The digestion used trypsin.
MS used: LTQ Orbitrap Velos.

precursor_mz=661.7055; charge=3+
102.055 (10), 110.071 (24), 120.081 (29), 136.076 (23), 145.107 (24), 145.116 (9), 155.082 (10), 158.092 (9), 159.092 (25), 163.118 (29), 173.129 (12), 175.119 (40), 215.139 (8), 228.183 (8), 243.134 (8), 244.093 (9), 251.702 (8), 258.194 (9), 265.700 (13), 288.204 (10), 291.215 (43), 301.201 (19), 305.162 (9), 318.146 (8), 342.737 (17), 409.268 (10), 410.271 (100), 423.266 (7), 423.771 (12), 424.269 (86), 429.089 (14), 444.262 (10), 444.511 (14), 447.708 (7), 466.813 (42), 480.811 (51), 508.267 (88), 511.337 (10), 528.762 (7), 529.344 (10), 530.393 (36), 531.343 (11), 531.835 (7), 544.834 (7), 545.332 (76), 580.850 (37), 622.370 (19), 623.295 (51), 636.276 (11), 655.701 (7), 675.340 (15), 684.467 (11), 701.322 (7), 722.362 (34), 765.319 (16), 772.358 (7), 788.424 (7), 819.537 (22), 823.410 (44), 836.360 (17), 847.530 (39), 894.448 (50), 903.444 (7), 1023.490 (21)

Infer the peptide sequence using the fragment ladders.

The precursor ion (m/z 661.7055, charge 3+) has a neutral mass of 1982.095 Da.

y series from the C-terminal end, starting value H2O + H+ (19.018):
y1 175.119: +156.101 = R
y3 508.267: +333.148 = possibly F + W (order not shown)
y4 623.295: +115.028 = D
y5 722.362: +99.067 = V
y6 823.410: +101.048 = T
y7 894.448: +71.038 = A
y8 1023.490: +129.042 = E
Spacing between the final y ion and MH+: 959.61 = a stretch of undetermined residues

For the b series, read from the N-terminus and start from a proton (1.007):
b1 258.194: +257.187 = L/I with the terminal +144.10
b2 530.393: +272.199 = K(+144.10)
b4 684.467: +154.074 = possibly G + P (order not shown)
b5 847.530: +163.063 = Y

Joining the ladders at b 847.530 and y 1023.490: 113.09 = L/I

These steps get as far as (itraq4)-LK(itraq4)[154.074 Da]YLEATVD[333.148 Da]R, leaving the gaps open. Read L as L or I.

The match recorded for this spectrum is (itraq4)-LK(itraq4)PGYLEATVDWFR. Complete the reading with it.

154.074 = PG (calculated 154.074)
333.148 = WF (calculated 333.148)
Peptide mass: 1982.087 Da (calculated).

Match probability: 0.99
Peak assignments:
175.12,y1+
508.27,y3+
623.30,y4+
722.36,y5+
823.41,y6+
894.45,y7+
1023.49,y8+
258.19,b1+
530.39,b2+
265.70,b2++
684.47,b4+
342.74,b4++
847.53,b5+
424.27,b5++
480.81,b6++
545.33,b7++
580.85,b8++
158.09,y1-NH3+
305.16,y2-NH3+
622.37,b9-H2O++
819.54,a5+
655.70,precursor-H2O+++
155.08,int. PG
215.14,int. LE-CO
243.13,int. LE
318.15,int. PGY
102.06,imm. E
120.08,imm. F
136.08,imm. Y
159.09,imm. W